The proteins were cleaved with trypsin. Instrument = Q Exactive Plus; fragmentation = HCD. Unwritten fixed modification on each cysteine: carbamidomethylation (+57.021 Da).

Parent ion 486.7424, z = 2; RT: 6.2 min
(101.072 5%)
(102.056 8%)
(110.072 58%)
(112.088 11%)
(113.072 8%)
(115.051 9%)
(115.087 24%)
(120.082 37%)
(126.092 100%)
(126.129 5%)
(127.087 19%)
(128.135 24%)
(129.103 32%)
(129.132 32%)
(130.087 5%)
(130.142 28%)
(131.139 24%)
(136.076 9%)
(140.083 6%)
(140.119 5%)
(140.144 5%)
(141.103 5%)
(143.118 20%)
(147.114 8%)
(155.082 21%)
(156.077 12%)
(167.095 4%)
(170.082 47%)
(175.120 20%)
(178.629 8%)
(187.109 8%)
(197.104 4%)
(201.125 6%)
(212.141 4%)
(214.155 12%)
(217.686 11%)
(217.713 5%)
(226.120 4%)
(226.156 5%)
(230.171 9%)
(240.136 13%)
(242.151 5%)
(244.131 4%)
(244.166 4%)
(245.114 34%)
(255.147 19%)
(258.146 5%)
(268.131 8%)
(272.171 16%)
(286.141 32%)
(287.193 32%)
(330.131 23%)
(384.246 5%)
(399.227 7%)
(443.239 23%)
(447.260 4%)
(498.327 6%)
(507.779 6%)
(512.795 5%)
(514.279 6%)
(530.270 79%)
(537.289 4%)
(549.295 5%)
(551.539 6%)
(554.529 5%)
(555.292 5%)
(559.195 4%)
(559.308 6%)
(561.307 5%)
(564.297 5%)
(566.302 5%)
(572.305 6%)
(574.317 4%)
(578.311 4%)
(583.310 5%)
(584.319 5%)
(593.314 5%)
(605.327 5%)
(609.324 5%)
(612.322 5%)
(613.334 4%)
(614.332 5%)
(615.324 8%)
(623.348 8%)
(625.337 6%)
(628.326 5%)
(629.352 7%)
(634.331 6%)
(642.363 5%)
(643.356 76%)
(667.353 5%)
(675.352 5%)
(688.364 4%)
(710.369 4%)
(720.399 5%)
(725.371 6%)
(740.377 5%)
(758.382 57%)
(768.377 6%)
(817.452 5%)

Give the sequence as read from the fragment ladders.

The precursor's neutral mass is 971.470 Da, given m/z 486.7424 and charge 2+.

Take water plus a proton (19.018) as the start and read the y series from the C-terminus:
y1 175.120: +156.102 = R
y2 272.171: +97.051 = P
y4 443.239: +171.068 = perhaps G + N (order unknown)
y5 530.270: +87.031 = S
y6 643.356: +113.086 = L/I
y7 758.382: +115.026 = D
Going from the last y ion to the whole peptide (MH+): 214.10 = perhaps D + V (order unknown)

Putting the steps together: [214.10]DLS[171.068]PR. This is not a full sequence. Read L as L or I.

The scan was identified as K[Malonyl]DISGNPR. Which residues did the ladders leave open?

214.10: K[Malonyl], 214.095 by calculation
171.068: GN, 171.064 by calculation
Peptide mass: 971.467 Da (calculated).

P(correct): 99%
Annotated peaks: 175.120: y1 | 272.171: y2 | 443.239: y4 | 530.270: y5 | 643.356: y6 | 758.382: y7 | 330.131: b2 | 255.147: y2-NH3 | 740.377: y7-H2O | 187.109: a1 | 240.136: ISG-H2O internal | 258.146: ISG internal | 112.088: imm R-NH3